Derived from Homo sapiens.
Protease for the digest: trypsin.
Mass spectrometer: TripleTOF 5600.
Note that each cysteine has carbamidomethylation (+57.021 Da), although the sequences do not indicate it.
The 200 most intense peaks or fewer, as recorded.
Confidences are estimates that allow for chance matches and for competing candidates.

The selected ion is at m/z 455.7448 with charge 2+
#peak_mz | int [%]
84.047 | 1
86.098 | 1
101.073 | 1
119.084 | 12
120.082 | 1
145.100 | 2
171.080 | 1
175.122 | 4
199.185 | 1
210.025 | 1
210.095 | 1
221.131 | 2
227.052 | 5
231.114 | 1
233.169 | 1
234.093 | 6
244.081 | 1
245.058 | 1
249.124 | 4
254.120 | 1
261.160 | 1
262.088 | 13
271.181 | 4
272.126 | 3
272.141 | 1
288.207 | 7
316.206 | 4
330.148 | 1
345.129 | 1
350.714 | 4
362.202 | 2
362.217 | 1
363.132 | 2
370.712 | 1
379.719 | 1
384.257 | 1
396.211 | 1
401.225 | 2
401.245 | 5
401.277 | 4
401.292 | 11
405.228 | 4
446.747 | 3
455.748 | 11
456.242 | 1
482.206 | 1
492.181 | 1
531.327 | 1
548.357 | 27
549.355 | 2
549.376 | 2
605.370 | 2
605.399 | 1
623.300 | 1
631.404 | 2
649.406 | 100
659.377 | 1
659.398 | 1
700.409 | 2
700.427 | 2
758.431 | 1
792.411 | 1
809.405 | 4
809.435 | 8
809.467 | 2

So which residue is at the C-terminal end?
Arginine (R)

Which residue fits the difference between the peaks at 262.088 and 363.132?
Spacing 101.044 -> threonine (T), residue mass 101.048.

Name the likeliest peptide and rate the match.
1. TCTFILR 0.99

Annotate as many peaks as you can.
649.406 y5
548.357 y4
262.088 b2
455.748 p²⁺
401.292 y3
809.435 y6
288.207 y2
234.093 a2
175.122 y1
249.124 int TF
271.181 y2-NH3
316.206 y5-H2O²⁺
405.228 y6²⁺
446.747 p-H2O²⁺
221.131 int TF-CO
363.132 b3
631.404 y5-H2O
261.160 int FI
231.114 int TF-H2O
86.098 imm L/I
233.169 int FI-CO
345.129 b3-H2O
244.081 b2-H2O
531.327 y4-NH3
120.082 imm F
792.411 y6-NH3
384.257 y3-NH3
623.300 b5

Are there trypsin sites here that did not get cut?
Zero missed sites.